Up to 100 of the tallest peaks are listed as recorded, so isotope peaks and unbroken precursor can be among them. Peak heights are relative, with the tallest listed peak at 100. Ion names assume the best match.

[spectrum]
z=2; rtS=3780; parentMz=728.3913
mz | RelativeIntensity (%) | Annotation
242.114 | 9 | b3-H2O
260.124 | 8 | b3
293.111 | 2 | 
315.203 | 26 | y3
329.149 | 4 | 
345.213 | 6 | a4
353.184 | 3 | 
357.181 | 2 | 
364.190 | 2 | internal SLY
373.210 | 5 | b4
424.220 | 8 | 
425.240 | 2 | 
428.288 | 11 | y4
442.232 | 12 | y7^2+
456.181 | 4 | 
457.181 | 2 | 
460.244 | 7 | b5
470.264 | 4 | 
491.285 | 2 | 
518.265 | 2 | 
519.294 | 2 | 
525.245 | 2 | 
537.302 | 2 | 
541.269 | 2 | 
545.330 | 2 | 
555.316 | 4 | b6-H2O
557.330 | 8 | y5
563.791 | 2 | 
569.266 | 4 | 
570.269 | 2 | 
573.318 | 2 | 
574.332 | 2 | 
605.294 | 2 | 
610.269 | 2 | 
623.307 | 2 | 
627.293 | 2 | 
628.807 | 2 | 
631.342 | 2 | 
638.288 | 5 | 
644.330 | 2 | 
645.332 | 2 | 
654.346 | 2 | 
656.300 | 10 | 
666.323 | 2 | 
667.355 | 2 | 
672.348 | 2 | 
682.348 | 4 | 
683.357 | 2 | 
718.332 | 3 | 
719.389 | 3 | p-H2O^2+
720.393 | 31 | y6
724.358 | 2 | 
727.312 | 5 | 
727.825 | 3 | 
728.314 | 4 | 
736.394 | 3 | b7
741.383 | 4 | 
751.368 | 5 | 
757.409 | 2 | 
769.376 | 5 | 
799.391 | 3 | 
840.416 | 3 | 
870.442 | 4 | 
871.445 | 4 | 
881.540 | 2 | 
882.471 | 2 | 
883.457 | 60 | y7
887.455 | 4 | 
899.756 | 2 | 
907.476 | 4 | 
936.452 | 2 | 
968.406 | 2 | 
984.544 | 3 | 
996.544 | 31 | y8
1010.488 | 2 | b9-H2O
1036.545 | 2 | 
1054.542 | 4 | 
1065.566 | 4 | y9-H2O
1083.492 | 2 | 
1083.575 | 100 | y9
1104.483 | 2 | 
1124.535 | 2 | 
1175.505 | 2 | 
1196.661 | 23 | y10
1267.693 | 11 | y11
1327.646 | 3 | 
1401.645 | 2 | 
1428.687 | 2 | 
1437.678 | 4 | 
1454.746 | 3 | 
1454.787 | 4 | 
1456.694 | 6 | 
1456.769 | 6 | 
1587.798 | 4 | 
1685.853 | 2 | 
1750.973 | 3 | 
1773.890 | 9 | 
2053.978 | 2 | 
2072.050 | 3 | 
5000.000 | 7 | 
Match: STAISLYYELPAK, probability 99%
Mods: none | Precursor error: +1.6 ppm | Share of listed intensity explained: 60% | Bond coverage: 9 of 12 | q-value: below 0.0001 | Order taken from the database: S1-T2, P11-K13

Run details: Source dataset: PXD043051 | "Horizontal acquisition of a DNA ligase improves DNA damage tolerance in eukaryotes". The material is from Adineta vaga. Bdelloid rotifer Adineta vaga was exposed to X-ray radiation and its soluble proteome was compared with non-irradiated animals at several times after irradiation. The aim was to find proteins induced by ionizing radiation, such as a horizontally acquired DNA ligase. The protein sample was treated with trypsin for digestion. Note that the instrument was timsTOF Pro.